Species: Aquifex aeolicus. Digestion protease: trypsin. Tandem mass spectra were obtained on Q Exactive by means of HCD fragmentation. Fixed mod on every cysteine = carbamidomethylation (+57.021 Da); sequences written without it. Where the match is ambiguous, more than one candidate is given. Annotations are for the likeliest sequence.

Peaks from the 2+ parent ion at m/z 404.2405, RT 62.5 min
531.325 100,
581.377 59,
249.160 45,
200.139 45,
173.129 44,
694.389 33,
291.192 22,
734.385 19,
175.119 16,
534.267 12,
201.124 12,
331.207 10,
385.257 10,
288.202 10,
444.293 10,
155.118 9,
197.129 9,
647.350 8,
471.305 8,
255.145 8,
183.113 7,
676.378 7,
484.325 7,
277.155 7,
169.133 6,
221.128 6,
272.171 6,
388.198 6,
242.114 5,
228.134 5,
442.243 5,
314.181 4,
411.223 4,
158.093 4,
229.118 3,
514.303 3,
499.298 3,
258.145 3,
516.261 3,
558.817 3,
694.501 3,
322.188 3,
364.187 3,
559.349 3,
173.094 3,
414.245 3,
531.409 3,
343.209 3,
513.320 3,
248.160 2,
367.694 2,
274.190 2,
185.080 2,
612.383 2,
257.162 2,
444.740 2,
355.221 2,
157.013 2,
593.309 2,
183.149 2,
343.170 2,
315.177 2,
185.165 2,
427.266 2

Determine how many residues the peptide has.
Its length is 7 residues.

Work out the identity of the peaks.
175.119 y1 | 274.190 y2 | 331.207 y3 | 444.293 y4 | 531.325 y5 | 694.389 y6 | 277.155 b2 | 364.187 b3 | 158.093 y1-NH3 | 257.162 y2-NH3 | 314.181 y3-NH3 | 427.266 y4-NH3 | 513.320 y5-H2O | 514.303 y5-NH3 | 676.378 y6-H2O | 249.160 a2 | 258.145 int(SLG)

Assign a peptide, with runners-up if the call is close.
LYSLGVR (99%)